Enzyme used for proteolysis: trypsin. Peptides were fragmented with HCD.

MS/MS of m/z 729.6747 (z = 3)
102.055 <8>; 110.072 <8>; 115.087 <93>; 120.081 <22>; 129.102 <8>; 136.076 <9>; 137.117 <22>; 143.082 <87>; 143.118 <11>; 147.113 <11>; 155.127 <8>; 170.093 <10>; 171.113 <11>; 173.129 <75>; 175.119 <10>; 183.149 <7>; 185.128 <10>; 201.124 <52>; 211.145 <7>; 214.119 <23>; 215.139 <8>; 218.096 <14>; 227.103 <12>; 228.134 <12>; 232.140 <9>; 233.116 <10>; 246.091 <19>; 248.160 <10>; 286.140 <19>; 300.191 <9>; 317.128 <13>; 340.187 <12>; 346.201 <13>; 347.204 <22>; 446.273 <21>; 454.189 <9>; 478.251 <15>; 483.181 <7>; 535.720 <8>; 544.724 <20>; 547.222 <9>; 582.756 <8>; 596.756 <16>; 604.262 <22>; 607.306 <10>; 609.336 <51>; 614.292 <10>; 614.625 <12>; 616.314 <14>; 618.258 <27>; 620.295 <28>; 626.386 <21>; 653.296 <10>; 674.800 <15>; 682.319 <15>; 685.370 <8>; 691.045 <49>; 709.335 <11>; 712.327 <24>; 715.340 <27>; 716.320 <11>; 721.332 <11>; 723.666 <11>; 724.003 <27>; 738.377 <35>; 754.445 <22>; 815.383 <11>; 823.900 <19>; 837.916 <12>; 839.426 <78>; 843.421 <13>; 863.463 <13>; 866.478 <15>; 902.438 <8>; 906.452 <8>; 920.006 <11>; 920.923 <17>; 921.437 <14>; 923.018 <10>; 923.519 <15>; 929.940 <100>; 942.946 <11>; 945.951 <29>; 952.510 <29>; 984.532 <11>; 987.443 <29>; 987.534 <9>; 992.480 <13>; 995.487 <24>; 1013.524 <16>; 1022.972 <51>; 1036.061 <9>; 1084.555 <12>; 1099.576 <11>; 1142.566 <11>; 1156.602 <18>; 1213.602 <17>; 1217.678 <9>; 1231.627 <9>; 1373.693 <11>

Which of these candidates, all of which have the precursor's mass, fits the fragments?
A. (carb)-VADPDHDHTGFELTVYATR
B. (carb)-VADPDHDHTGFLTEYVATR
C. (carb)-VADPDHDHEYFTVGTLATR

Final answer: B, (carb)-VADPDHDHTGFLTEYVATR. Counting the matched b and y ions gives 15 for A, 17 for B and 9 for C.

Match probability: 0.99
Interpreted peaks:
y1	175.119
y3	347.204
y4	446.273
y5	609.336
y6	738.377
y7	839.426
y8	952.510
y9	1099.576
y10	1156.602
y14(2+)	823.900
y16(2+)	929.940
y16(3+)	620.295
y18(2+)	1022.972
y18(3+)	682.319
b1	143.082
b2	214.119
b10(2+)	544.724
b11(2+)	618.258
b12(2+)	674.800
y14-17(2+)	815.383
b10-18(2+)	535.720
b13-18(2+)	716.320
a1	115.087
precursor-18(3+)	723.666
precursor-17(3+)	724.003
VA-28 internal	143.118
VA internal	171.113
LT internal	215.139
E immonium	102.055
H immonium	110.072
F immonium	120.081
Y immonium	136.076